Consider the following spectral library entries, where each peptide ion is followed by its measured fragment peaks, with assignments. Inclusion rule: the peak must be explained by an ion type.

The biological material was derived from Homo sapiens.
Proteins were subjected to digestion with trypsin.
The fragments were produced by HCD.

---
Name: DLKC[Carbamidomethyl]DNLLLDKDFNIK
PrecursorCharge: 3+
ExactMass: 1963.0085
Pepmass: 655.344
mz: [120.081, 129.102, 130.086, 133.043, 147.112, 201.123, 229.116, 242.185, 260.195, 261.155, 390.106, 496.773, 521.308, 616.998, 632.281, 636.334, 649.663, 746.301, 764.431, 795.892, 804.409, 842.369, 859.397, 868.452, 879.456, 972.471, 992.542, 1105.633]
intensity: [340, 999, 289, 46, 499, 464, 71, 43, 65, 94, 42, 48, 104, 78, 47, 94, 43, 97, 95, 44, 183, 62, 134, 109, 207, 53, 230, 62]
label: ["imm F", "y1-H2O", "y1-NH3", "imm C(cam)", "y1", "a2", "b2", "y2-H2O", "y2", "y4(2+)", "int C[Carbamidomethyl]DN", "y8(2+)", "y4", "y15(3+)", "b5", "y5", "prec-NH3(3+)", "b6", "y6", "b13(2+)", "y13(2+)", "b7-NH3", "b7", "y14(2+)", "y7", "b8", "y8", "y9"]
Confidence in the match: 0.99